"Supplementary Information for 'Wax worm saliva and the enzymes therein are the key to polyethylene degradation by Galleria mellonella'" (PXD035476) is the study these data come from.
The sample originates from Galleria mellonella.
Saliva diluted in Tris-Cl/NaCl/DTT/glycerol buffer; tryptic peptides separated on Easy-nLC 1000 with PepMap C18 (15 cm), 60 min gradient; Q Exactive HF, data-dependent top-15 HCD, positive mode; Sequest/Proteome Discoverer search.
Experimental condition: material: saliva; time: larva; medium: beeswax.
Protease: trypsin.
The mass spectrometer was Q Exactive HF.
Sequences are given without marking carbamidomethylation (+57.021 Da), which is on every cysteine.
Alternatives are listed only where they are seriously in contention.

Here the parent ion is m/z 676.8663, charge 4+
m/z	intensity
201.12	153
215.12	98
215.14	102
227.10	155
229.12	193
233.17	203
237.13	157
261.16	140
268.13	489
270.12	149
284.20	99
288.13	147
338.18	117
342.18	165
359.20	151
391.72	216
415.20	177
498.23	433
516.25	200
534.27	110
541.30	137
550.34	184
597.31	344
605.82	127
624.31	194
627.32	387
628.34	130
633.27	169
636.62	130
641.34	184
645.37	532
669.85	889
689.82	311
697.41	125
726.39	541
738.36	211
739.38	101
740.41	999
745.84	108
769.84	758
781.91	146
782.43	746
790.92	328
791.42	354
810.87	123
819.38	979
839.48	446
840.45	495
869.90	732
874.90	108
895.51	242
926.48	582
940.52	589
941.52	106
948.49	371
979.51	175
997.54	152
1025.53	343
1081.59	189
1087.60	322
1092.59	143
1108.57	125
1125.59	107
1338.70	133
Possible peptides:
1) VHTVLFGDGVVELGAEWIHGTKPSR	high, 99%
Mods: none
Monoisotopic mass: 2703.4133 Da
Explained intensity: 45%
Backbone bonds with an ion: 16 of 24
Protein: Spermine oxidase-like isoform X1 (LOC113510349, A0ABM3MB18)
Ion assignments: 359.20 y3 +PSR | 645.37 y6 +GTK | 782.43 y7 +H | 391.72 y7²⁺ | 895.51 y8 +I | 1081.59 y9 +W | 541.30 y9²⁺ | 605.82 y10²⁺ +E | 641.34 y11²⁺ +A | 1338.70 y12 +G | 669.85 y12²⁺ | 726.39 y13²⁺ +L | 790.92 y14²⁺ +E | 840.45 y15²⁺ +V | 237.13 b2 +VH | 338.18 b3 +T | 550.34 b5 +VL | 697.41 b6 +F | 926.48 b9 +GDG | 1025.53 b10 +V | 628.34 y6-NH3 | 597.31 y10-NH3²⁺ | 781.91 y14-H2O²⁺ | 1125.59 y21-H2O²⁺ | 201.12 int. TV | 229.12 int. VE | 233.17 int. LF-CO | 261.16 int. LF | 791.42 y14²⁺+i